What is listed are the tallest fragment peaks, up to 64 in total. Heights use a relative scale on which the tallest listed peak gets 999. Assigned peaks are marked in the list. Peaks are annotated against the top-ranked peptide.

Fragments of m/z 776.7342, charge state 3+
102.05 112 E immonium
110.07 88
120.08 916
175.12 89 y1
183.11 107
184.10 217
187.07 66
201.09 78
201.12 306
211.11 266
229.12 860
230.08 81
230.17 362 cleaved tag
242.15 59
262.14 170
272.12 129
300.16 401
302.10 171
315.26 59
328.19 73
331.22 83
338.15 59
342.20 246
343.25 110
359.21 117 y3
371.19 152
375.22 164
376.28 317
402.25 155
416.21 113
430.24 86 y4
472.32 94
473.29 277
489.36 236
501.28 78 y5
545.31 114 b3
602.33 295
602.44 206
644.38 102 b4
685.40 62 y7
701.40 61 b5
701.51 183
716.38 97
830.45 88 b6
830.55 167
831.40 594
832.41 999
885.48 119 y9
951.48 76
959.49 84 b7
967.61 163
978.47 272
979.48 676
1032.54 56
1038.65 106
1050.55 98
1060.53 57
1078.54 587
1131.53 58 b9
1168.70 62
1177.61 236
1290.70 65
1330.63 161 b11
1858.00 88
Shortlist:
1) (+229.16)-SLDVGEEGDQAIAEALAAPSR (probable, 90%)
Formula: C95[13C]4H163N26[15N]O37
Calculated monoisotopic mass: 2327.1808 Da
Explained intensity: 13%
Bond coverage: 13 of 20
Protein match: Glutathione synthetase (GSS, P48637)
Specificity: one end was not made by the enzyme

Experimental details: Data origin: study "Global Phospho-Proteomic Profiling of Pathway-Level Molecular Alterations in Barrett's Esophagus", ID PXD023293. The biological material was derived from Homo sapiens. The protein sample was treated with trypsin for digestion. Note that the instrument was Q Exactive HF-X. The software merged each recognised isotope cluster into one peak at charge 1.